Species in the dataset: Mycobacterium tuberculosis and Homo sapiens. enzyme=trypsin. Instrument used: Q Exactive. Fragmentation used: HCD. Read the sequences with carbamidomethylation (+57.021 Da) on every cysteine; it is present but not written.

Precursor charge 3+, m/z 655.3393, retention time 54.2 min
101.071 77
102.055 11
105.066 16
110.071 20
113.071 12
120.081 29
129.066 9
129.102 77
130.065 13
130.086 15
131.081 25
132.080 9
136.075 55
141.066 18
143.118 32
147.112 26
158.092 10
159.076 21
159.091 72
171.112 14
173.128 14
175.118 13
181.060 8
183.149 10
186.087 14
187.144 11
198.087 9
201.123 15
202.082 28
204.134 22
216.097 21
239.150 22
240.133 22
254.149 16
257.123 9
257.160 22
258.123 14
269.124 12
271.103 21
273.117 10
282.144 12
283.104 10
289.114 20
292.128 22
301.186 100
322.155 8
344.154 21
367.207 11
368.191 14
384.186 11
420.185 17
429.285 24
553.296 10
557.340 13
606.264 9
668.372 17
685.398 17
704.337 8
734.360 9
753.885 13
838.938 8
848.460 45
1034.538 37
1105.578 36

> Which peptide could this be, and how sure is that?
SQGISSWLAWYQQKPGK (confidence 99%)

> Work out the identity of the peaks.
101.071 (immonium Q), 129.102 (y1-H2O), 130.086 (y1-NH3), 136.075 (immonium Y), 147.112 (y1), 159.091 (immonium W), 198.087 (b2-H2O), 204.134 (y2), 216.097 (b2), 273.117 (b3), 301.186 (y3), 368.191 (b4-H2O), 420.185 (internal YQQ), 429.285 (y4), 553.296 (y9++), 557.340 (y5), 606.264 (internal WYQQ), 668.372 (y6-NH3), 685.398 (y6), 848.460 (y7), 1034.538 (y8), 1105.578 (y9)

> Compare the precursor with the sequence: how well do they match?
From the calculated m/z, 655.3390, an error of +0.4 ppm follows.

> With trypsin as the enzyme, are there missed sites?
Missed sites: 0.